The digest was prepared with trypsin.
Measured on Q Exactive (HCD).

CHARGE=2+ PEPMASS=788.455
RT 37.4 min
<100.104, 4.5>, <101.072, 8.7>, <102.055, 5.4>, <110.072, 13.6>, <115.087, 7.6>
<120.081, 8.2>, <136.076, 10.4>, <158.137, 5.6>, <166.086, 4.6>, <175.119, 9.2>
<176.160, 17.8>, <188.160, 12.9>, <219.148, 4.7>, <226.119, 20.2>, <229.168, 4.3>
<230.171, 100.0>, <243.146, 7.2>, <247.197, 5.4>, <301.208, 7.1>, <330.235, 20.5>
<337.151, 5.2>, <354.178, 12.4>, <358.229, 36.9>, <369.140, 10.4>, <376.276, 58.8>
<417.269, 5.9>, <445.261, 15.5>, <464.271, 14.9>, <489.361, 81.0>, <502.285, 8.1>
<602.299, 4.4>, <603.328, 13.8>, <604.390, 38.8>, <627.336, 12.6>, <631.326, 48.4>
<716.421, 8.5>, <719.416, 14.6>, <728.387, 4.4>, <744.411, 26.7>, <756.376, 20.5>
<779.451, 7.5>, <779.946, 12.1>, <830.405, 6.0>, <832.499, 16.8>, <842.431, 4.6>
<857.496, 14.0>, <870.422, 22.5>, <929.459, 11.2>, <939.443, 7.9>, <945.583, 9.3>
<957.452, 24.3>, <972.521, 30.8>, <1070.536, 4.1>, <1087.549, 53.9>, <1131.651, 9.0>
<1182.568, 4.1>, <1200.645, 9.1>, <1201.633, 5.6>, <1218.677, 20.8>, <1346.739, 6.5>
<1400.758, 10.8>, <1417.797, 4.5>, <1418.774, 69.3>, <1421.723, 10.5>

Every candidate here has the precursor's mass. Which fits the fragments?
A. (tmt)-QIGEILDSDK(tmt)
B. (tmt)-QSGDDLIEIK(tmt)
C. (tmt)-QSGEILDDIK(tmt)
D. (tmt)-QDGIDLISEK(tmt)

Choice C ((tmt)-QSGEILDDIK(tmt)). b and y ion matches: 4 for A, 9 for B, 16 for C and 4 for D.

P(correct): 0.99
Explained peaks: 376.276 = y1 +K(tmt), 489.361 = y2 +I, 604.390 = y3 +D, 719.416 = y4 +D, 832.499 = y5 +L, 945.583 = y6 +I, 1131.651 = y8 +GE, 1218.677 = y9 +S, 358.229 = b1 +(tmt)-Q, 445.261 = b2 +S, 502.285 = b3 +G, 631.326 = b4 +E, 744.411 = b5 +I, 857.496 = b6 +L, 972.521 = b7 +D, 1087.549 = b8 +D, 330.235 = a1, 417.269 = a2, 603.328 = a4, 779.451 = precursor-H2O++, 779.946 = precursor-NH3++, 101.072 = immonium Q, 102.055 = immonium E, 230.171 = cleaved tag